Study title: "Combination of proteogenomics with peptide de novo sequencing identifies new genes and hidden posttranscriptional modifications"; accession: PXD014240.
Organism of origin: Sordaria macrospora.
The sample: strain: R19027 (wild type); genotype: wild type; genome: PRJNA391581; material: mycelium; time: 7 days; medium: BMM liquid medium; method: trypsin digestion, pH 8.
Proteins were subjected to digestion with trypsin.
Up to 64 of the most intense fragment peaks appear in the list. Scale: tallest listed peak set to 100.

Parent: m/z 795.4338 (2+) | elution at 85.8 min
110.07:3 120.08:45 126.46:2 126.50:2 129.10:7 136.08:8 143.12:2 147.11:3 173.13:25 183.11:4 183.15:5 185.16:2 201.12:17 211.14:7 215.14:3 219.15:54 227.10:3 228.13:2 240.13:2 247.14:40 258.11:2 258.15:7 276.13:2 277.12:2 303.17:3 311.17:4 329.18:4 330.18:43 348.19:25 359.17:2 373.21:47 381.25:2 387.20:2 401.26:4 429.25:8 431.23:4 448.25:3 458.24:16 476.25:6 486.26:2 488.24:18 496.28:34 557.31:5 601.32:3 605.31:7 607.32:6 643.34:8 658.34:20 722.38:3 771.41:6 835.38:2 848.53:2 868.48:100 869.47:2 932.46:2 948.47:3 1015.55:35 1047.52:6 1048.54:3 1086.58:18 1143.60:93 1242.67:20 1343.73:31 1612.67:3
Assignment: FVTVGAFPIGIDPEK - high, 99%
Elemental formula: C76H116N16O21; Monoisotopic mass: 1588.8501 Da; Cleavages seen: 11 of 14; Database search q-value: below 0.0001; Taxon: Sordaria macrospora; Measured neutral mass: 1588.853 Da; Residues whose order the peaks leave open: F1-V2, P8-I9, P13-E14
Ion assignments: 120.08 -> imm(F) | 129.10 -> y1-H2O | 147.11 -> y1 | 173.13 -> int VT-CO | 183.11 -> int VT-H2O | 183.15 -> int PI-CO | 201.12 -> int VT | 211.14 -> int PI | 219.15 -> a2 | 227.10 -> int PE | 228.13 -> int VGA | 247.14 -> b2 | 258.15 -> y2-H2O | 276.13 -> int GAF | 329.18 -> int TVGA | 330.18 -> b3-H2O | 348.19 -> b3 | 373.21 -> y3 | 381.25 -> int PIGI | 429.25 -> b4-H2O | 488.24 -> y4 | 496.28 -> int PIGID | 557.31 -> b6-H2O | 601.32 -> y5 | 658.34 -> y6 | 868.48 -> y8 | 1015.55 -> y9 | 1086.58 -> y10 | 1143.60 -> y11 | 1242.67 -> y12 | 1343.73 -> y13